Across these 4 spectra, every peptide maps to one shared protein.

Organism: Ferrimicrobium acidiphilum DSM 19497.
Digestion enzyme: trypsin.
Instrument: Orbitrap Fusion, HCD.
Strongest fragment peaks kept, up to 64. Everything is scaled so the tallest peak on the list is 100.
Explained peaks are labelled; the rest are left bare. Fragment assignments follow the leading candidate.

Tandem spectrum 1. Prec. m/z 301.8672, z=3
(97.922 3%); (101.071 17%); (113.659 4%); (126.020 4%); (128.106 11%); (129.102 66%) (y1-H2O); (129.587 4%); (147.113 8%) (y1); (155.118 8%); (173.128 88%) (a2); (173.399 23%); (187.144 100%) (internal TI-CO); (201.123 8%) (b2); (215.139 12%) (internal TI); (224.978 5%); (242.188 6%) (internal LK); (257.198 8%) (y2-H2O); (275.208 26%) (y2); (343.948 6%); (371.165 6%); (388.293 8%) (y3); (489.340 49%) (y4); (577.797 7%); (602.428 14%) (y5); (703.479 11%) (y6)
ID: TVTITLKK (confidence 99%)

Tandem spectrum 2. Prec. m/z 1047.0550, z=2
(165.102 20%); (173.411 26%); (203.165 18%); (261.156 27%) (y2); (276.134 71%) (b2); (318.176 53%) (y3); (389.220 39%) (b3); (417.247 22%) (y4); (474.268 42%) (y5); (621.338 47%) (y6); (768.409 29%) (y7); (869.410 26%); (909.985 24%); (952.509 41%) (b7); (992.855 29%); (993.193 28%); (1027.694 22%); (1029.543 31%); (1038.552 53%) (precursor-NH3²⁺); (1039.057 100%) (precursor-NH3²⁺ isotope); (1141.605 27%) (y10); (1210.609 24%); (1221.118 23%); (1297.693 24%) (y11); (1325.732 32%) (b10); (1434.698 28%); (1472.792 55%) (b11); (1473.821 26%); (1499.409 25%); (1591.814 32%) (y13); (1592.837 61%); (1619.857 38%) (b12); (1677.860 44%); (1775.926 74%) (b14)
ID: FQILMYRPLYFFGVGNK (confidence 99%)

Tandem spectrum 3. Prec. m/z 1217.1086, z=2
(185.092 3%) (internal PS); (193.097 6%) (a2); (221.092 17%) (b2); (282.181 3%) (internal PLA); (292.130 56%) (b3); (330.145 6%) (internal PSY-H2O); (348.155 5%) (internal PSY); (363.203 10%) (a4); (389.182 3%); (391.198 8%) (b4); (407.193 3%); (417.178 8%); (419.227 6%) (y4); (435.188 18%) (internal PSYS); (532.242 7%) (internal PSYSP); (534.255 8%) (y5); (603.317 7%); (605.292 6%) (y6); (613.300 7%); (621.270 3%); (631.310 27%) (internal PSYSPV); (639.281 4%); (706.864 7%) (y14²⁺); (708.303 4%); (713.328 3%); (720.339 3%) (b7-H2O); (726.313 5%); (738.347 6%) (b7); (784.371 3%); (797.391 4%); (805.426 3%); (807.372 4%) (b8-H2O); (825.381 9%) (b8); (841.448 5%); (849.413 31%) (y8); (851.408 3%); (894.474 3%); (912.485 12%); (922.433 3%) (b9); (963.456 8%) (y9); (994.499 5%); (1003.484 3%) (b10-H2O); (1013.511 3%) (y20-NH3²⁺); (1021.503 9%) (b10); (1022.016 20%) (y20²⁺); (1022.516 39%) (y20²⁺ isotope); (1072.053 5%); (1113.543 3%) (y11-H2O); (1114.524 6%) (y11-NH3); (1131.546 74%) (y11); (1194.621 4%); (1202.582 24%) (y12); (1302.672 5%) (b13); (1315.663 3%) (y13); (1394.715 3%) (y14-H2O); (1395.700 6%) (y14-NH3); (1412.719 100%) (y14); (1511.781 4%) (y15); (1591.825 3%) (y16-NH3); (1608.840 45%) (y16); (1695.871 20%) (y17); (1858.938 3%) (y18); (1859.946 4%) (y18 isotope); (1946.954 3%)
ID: GYAVPSYSPVPLAPANPFADANSK (confidence 99%)

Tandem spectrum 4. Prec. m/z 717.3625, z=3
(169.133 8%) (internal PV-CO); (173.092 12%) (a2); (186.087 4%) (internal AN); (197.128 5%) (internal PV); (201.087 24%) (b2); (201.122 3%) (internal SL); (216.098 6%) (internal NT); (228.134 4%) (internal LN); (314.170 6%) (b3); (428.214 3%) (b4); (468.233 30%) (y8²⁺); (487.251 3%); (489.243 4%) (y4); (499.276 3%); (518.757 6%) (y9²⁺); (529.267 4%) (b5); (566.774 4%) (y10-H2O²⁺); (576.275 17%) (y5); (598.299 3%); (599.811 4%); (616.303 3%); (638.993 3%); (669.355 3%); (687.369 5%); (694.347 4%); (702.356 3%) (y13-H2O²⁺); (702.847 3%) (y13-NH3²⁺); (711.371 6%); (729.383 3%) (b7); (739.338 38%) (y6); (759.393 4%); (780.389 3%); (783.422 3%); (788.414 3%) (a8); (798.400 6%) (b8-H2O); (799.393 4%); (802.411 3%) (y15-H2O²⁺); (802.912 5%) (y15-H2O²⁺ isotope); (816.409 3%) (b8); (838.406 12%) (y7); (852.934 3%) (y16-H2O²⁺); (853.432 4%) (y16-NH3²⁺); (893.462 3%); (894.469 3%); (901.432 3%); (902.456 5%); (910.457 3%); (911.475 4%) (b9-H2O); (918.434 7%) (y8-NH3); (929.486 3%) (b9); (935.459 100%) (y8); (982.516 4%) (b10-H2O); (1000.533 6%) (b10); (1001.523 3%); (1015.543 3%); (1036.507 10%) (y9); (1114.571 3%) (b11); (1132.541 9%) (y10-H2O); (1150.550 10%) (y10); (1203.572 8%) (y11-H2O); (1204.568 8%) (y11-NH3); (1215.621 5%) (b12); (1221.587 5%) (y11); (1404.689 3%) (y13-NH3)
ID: AELNTSLSLANTPVYSNNNK (confidence 99%)

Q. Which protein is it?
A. Periplasmic oligopeptide-binding protein (oppA, A0A0D8FXN5).

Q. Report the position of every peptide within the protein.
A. FQILMYRPLYFFGVGNK (89-105), AELNTSLSLANTPVYSNNNK (106-125), TVTITLKK (126-133), GYAVPSYSPVPLAPANPFADANSK (391-414).

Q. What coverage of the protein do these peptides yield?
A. Coverage 11% (69/626 residues).